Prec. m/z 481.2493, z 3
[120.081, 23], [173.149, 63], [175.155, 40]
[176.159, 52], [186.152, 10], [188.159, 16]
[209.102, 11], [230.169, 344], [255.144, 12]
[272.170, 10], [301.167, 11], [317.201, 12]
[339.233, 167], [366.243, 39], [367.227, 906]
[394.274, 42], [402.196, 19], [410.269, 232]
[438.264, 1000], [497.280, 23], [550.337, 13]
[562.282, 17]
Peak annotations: 367.23 (b1); 230.17 (whole tag); 339.23 (a1); 120.08 (immonium F); 497.28 (y4); 402.20 (b5^2); 255.14 (y2-17); 301.17 (b3^2); 272.17 (y2)
Hits: {"[TMT6plex]-HFSSDAAPQPR": "99%"}
Mods: a TMT 6/10/11-plex tag on the N-terminus
Chemical formula: C60[13C]4H97N18[15N]O19
Monoisotopic mass: 1440.7313 Da
Error: -3.6 ppm
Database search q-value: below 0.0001
Organism: Mus musculus
Order not fixed by the main ion series: F2-S3, S4-D5, P8-Q9, P10-R11

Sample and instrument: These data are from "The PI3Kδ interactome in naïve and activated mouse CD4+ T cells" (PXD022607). The sample was taken from Mus musculus. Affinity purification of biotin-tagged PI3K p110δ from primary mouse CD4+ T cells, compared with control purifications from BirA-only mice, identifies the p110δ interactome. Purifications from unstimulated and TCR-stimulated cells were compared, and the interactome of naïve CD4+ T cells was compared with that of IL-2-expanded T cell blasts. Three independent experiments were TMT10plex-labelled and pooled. The proteins underwent trypsin digestion. Mass spectrometer Q Exactive Plus, fragmentation HCD.